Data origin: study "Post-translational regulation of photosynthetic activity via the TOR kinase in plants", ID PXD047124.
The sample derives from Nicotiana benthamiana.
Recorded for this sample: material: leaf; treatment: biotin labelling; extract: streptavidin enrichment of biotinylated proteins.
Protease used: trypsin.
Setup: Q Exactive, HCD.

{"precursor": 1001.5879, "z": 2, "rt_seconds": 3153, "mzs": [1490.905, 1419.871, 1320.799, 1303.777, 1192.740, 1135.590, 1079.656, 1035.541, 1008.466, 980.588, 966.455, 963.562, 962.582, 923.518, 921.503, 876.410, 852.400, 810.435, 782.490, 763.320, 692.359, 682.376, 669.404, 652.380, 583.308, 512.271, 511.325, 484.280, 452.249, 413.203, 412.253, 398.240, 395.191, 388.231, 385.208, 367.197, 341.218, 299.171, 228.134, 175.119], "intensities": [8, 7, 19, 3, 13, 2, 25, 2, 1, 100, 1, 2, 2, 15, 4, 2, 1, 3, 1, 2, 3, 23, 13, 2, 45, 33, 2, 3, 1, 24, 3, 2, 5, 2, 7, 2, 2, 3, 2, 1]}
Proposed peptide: [Gln->pyro-Glu]-QTTVVAVQLVPTLPAINVR
P(correct): 99%
Monoisotopic mass: 2001.1623 Da | Mass error: -0.5 ppm | Intensity explained: 93% | Bond coverage: 11 of 18 | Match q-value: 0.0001 | Measured neutral mass: 2001.161 Da | Residues whose order the peaks leave open: Q1-V4, P11-T12, P14-I16, N17-V18
Peak annotations: 175.119 = y1, 388.231 = y3, 669.404 = y6, 782.490 = y7, 980.588 = y9, 1079.656 = y10, 1192.740 = y11, 1320.799 = y12, 1419.871 = y13, 1490.905 = y14, 413.203 = b4, 512.271 = b5, 583.308 = b6, 682.376 = b7, 810.435 = b8, 923.518 = b9, 652.380 = y6-NH3, 962.582 = y9-H2O, 963.562 = y9-NH3, 1303.777 = y12-NH3, 395.191 = b4-H2O, 385.208 = a4, 228.134 = internal VQ, 299.171 = internal AVQ, 341.218 = internal VQL, 398.240 = internal VAVQ, 412.253 = internal AVQL